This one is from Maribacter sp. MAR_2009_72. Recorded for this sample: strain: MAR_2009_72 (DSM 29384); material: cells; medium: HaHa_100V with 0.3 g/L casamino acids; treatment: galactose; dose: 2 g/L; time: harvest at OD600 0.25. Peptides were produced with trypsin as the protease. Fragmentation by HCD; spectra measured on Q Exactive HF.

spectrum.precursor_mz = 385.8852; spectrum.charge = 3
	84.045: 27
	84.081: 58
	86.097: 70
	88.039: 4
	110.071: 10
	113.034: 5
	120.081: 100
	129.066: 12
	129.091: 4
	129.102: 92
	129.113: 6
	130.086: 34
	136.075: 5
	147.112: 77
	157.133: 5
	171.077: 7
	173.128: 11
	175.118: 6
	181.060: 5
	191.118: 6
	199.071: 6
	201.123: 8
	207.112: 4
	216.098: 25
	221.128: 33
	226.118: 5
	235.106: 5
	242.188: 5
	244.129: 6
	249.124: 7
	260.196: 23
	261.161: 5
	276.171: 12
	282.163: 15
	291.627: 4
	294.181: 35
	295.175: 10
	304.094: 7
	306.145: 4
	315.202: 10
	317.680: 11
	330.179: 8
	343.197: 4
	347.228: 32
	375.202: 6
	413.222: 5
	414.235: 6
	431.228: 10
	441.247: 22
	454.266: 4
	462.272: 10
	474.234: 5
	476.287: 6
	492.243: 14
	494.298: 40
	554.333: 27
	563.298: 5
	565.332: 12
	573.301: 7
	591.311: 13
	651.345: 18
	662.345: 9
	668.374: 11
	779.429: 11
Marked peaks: y1 = 147.112; y2 = 260.196; y3 = 347.228; y4 = 494.298; y5 = 565.332; y7 = 779.429; y8 2+ = 454.266; b2 = 249.124; b4 = 492.243; b5 = 591.311; b6 = 662.345; y1-H2O = 129.102; y1-NH3 = 130.086; y4-H2O = 476.287; b4-H2O = 474.234; b5-H2O = 573.301; a2 = 221.128; internal SL-CO = 173.128; internal SL = 201.123; internal FS-CO = 207.112; internal FS = 235.106; internal KD = 244.129; internal FK = 276.171; internal AFS = 306.145; internal KDV = 343.197; internal KDVA = 414.235; imm. K-NH3 = 84.081; imm. L/I = 86.097; imm. D = 88.039; imm. F = 120.081
Call: TFKDVAFSLK (prob. 99%)
Monoisotopic mass: 1154.6336 Da; Matched intensity: 67%; Backbone bonds with an ion: 8 of 9; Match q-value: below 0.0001; Measured neutral mass: 1154.634 Da